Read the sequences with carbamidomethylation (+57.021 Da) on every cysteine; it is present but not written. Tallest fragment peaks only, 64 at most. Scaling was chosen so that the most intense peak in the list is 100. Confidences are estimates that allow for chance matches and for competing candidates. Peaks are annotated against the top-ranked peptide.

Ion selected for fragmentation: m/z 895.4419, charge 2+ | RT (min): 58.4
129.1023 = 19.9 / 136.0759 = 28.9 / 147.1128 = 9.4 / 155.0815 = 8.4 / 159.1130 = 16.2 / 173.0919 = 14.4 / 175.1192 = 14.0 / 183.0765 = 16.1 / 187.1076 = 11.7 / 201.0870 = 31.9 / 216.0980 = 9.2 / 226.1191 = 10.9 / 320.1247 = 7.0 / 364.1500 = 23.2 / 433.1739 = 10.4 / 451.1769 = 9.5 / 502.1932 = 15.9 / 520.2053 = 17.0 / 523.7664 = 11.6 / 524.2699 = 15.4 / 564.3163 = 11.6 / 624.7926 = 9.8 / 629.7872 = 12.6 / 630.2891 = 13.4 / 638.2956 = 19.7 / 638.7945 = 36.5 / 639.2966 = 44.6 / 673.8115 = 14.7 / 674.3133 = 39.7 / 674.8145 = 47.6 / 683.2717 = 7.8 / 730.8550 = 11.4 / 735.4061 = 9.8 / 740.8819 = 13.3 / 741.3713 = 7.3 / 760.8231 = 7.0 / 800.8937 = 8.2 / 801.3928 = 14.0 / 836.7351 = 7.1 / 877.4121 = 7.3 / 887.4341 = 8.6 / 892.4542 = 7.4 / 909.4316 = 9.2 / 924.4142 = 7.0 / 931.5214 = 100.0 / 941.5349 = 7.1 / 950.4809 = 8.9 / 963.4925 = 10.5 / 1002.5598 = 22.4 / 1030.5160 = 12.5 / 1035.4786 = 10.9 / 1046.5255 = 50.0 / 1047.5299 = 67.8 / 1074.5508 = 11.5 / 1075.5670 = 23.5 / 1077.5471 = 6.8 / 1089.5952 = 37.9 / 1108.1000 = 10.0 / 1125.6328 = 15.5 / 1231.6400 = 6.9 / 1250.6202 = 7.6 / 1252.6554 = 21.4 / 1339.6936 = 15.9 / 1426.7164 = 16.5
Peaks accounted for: 931.5214 [y9+]; 1089.5952 [y11+]; 201.0870 [b2+]; 136.0759 [imm Y]; 364.1500 [b3+]; 1002.5598 [y10+]; 1252.6554 [y12+]; 520.2053 [b5-H2O+]; 1426.7164 [y14+]; 183.0765 [b2-H2O+]; 1339.6936 [y13+]; 173.0919 [a2+]; 175.1192 [y1+]; 433.1739 [b4-H2O+]; 735.4061 [y7+]; 451.1769 [b4+]; 683.2717 [b6-H2O+]
Peptide call: (+42.01)-SAYSSYSAPVSSSLSVR (85%)
Mods: acetylation on the N-terminus | Molecular formula: C77H120N20O29 | Share of listed intensity explained: 35% | Bonds covered: 9 of 16 | Stretches of unproven order: S1-A2, P9-V10, S11-V16

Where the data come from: Species listed for the study: Homo sapiens and Mus musculus. Sample conditions: strain: hiPSC-derived induced neurons; material: induced neurons; time: 3 weeks; extract: postsynaptic density fraction. Protein cleavage by trypsin. Fragmentation: HCD; instrument: Q Exactive.